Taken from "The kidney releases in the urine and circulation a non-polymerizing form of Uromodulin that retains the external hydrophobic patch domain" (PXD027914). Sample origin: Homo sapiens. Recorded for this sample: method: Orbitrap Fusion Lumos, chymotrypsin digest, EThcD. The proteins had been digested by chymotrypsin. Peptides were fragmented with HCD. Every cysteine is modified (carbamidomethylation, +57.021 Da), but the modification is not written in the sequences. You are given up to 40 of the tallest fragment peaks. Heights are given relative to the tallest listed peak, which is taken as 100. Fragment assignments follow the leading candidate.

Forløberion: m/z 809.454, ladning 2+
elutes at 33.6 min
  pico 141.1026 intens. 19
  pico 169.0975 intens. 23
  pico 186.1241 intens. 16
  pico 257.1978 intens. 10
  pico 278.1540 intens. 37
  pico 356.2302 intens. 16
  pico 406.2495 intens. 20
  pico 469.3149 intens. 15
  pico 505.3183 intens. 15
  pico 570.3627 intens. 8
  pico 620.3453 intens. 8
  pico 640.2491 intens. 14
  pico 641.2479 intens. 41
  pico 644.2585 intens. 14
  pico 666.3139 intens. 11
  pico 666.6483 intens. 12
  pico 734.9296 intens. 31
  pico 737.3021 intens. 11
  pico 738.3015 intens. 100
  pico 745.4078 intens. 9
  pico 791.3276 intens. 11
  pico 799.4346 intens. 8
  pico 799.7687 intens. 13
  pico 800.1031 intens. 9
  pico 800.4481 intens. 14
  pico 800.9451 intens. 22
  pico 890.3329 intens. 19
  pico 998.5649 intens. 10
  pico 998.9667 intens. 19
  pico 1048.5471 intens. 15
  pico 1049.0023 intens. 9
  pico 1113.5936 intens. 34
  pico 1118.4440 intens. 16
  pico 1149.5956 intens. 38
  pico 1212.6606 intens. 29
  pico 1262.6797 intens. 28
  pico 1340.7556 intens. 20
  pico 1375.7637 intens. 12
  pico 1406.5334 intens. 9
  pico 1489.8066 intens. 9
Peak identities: 257.1978 is int KK; 278.1540 is y2; 356.2302 is b3; 406.2495 is y3; 469.3149 is b4; 505.3183 is y4; 570.3627 is b5; 620.3453 is y5; 734.9296 is b13++; 745.4078 is y13++; 800.4481 is p-H2O++; 800.9451 is p-NH3++; 998.5649 is b9; 1048.5471 is y9; 1113.5936 is b10; 1149.5956 is y10; 1212.6606 is b11; 1262.6797 is y11; 1340.7556 is b12; 1375.7637 is y12; 1489.8066 is y13
Top hit: KNILTSNNIDVKKM, almost certain, 99%
Modifications: none
Formula: C69H124N20O22S
Calculated monoisotopic mass: 1616.8920 Da
Share of listed intensity explained: 52%
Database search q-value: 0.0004
Taxon: Homo sapiens
Precursor neutral mass: 1616.893 Da